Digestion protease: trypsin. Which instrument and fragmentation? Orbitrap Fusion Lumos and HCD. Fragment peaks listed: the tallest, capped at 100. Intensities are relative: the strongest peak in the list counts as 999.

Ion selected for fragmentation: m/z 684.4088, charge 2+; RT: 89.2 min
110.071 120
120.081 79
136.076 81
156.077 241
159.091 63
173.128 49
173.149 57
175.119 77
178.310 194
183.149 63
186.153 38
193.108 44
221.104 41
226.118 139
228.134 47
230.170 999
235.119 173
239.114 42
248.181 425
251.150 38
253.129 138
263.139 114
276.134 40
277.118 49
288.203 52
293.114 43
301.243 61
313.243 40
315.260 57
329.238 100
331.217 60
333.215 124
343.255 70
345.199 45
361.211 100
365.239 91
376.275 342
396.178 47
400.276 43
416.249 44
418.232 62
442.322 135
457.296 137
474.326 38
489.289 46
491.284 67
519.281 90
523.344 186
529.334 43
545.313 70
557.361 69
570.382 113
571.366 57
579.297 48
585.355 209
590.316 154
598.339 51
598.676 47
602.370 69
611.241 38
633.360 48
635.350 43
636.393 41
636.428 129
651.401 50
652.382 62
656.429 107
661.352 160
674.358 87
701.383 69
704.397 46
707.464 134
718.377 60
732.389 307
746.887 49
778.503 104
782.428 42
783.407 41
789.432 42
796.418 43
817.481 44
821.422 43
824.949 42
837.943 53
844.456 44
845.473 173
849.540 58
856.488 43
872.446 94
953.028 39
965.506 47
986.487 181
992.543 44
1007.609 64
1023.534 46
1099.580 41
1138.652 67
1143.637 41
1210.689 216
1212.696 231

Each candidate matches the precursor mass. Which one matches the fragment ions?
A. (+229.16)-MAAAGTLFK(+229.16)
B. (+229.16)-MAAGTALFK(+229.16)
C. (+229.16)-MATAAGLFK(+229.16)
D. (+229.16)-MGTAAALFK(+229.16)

Option D. Matched b and y ions: 8 for A, 10 for B, 8 for C and 15 for D.

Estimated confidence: confident, 99%
Peak annotations:
- whole tag, 230.170
- y1, 376.275
- b6, 732.389
- y2, 523.344
- b7, 845.473
- b5, 661.352
- b4, 590.316
- y4, 707.464
- y3, 636.428
- a1, 333.215
- y5, 778.503
- b1, 361.211
- b3, 519.281
- immonium F, 120.081
- a3, 491.284
- y8, 1007.609
- b2, 418.232
- y6, 849.540
- a5, 633.360
- a6, 704.397
- a7, 817.481
- b8, 992.543